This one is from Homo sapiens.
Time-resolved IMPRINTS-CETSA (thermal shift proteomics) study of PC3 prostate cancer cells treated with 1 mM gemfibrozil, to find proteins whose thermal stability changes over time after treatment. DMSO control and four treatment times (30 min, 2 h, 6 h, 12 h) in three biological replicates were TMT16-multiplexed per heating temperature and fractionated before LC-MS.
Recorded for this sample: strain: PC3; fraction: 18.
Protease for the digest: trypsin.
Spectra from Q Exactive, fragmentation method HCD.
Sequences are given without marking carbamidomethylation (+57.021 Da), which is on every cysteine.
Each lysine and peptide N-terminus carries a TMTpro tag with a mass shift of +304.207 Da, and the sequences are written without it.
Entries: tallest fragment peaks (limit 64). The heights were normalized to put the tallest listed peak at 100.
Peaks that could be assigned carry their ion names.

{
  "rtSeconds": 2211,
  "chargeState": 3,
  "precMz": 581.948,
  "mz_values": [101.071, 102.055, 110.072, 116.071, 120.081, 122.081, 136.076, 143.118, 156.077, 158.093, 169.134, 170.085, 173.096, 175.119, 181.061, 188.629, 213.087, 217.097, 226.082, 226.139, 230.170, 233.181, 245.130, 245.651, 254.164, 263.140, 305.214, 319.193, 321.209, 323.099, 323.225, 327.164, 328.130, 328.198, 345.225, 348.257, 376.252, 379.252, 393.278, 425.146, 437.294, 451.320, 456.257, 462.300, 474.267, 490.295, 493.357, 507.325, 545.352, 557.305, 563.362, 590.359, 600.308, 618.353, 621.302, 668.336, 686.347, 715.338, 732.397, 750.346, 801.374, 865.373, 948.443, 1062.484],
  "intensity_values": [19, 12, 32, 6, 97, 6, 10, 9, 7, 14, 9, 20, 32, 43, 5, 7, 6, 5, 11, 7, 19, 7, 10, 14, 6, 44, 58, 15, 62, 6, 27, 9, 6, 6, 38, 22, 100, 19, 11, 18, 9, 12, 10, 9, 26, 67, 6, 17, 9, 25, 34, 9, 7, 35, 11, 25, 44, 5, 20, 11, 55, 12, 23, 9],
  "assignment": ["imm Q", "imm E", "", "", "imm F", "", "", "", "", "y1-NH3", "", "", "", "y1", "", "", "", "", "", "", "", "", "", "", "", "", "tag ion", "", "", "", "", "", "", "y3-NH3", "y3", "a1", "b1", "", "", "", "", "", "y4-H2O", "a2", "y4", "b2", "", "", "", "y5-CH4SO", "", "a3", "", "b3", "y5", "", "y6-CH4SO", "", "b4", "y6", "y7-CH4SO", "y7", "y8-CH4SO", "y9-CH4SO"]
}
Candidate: ANQNFDEM[Oxidation]EGIR
Probability correct: 99%
PTMs: oxidation on M8
Elemental formula: C66[13C]7H115N19[15N]2O26S
Theoretical neutral mass: 1742.8218 Da
Explained intensity: 58%
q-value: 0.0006
Taxon: Homo sapiens
Residues the ladder does not order: G10-I11